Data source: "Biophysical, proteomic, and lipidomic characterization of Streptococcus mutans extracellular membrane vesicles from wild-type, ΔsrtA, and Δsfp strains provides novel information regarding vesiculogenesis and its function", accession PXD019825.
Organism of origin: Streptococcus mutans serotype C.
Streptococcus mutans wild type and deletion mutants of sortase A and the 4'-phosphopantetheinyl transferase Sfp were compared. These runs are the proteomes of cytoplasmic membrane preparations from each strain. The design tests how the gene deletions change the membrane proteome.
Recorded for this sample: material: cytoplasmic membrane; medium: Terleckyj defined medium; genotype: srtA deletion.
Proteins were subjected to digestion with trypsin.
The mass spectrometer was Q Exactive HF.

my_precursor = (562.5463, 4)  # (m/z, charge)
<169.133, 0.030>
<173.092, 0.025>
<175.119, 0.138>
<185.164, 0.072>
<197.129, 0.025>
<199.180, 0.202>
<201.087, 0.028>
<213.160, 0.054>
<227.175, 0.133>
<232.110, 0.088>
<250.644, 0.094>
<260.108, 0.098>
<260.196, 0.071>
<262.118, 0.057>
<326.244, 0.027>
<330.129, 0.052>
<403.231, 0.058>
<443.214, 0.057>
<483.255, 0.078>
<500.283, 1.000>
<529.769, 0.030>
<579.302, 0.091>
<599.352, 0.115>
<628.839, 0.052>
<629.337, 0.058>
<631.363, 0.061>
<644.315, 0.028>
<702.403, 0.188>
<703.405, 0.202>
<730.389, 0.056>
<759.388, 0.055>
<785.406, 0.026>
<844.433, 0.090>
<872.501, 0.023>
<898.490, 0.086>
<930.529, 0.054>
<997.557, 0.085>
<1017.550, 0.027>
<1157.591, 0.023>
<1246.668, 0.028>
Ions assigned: 175.12 -> y1 +R; 403.23 -> y3 +VE; 599.35 -> y5 +VP; 730.39 -> y6 +M; 844.43 -> y7 +N; 500.28 -> b4; 250.64 -> b4++; 785.41 -> b7 +GDL; 898.49 -> b8 +L; 997.56 -> b9 +V; 1157.59 -> b10 +C(cam); 579.30 -> b10++; 628.84 -> b11++ +V; 759.39 -> b13++ +FN; 483.26 -> b4-NH3; 169.13 -> int. VP-CO; 185.16 -> int. LV-CO; 197.13 -> int. VP; 213.16 -> int. LV; 232.11 -> int. VC(cam)-CO; 260.11 -> int. VC(cam); 262.12 -> int. FN; 629.34 -> b11++ iso1
Best match: KNEKGDLLVC(cam)VFNMVPVER
Match confidence: 99%
Theoretical neutral mass: 2246.1551 Da
Error: +0.4 ppm
Explained intensity: 67%
Cleavages seen: 11 of 18
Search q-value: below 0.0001
Protein's organism: Streptococcus mutans
Residues the ladder does not order: K1-K4, G5-L7, V15-P16, V17-E18
Likely co-fragmented peptide: IIVITGASGGLAEEIIK (3+), giving 227.18 -> b2; 260.20 -> y2; 326.24 -> b3; 631.36 -> y5; 702.40 -> y6; 872.50 -> y8